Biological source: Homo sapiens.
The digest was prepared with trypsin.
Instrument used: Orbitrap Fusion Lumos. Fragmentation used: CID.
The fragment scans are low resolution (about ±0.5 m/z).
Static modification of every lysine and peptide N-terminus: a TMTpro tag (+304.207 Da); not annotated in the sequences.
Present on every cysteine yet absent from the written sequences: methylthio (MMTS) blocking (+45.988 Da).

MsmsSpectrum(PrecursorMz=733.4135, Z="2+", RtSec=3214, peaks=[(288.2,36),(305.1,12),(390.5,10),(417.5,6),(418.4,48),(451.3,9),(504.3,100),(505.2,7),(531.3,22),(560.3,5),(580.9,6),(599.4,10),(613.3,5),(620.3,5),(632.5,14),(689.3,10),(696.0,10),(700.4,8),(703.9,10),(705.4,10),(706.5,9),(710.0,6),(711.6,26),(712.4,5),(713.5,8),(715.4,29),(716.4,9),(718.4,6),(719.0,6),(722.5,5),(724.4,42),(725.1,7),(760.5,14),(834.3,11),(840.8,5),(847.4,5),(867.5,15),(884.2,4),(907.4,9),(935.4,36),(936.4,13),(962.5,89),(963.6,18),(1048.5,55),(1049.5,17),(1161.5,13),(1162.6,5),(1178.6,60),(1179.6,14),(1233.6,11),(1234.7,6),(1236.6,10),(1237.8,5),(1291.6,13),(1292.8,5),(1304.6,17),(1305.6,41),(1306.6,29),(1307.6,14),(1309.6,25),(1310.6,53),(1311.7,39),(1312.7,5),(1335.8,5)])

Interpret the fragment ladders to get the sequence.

The neutral mass calculated from the precursor m/z 733.4135 and charge 2+ is 1464.812 Da.

y series, C-terminal residue first, counted from water plus a proton (19.018):
y2 288.2: +269.2 = maybe L/I + R; order not shown
y4 504.3: +216.1 = maybe D + T, or E + S; order not shown
y? 834.3: +330.0 = a gap, not read here
y? 935.4: +101.1 = T
y? 1048.5: +113.1 = L/I
Remaining mass between the last y ion and MH+: 417.3 = L/I with the terminal +304.21

b ladder (N-terminus first), start = proton (1.007):
b1 418.4: +417.4 = L/I with the terminal +304.21
b2 531.3: +112.9 = L/I
b3 632.5: +101.2 = T
b4 689.3: +56.8 = G
b5 760.5: +71.2 = A
b6 847.4: +86.9 = S
b7 962.5: +115.1 = D
b9 1178.6: +216.1 = maybe D + T, or E + S; order not shown
b10 1291.6: +113.0 = L/I
The whole peptide (MH+ - H2O) lies 156.2 above the last b ion, matching R

Partial sequence: LLTGASD[216.1]LR. L = Leu or Ile.

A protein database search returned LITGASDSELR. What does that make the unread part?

216.1 = SE (calculated 216.075)
Its calculated mass is 1464.811 Da, and the precursor gives 1464.812.

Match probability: 99%
Explained peaks: y2 at 288.2 | y4 at 504.3 | y8 at 834.3 | y9 at 935.4 | y10 at 1048.5 | b1 at 418.4 | b2 at 531.3 | b3 at 632.5 | b4 at 689.3 | b5 at 760.5 | b6 at 847.4 | b7 at 962.5 | b9 at 1178.6 | b10 at 1291.6 | prec-H2O++ at 724.4 | y4 iso1 at 505.2 | y9 iso1 at 936.4 | b7 iso1 at 963.6 | b9 iso1 at 1179.6 | b10 iso1 at 1292.8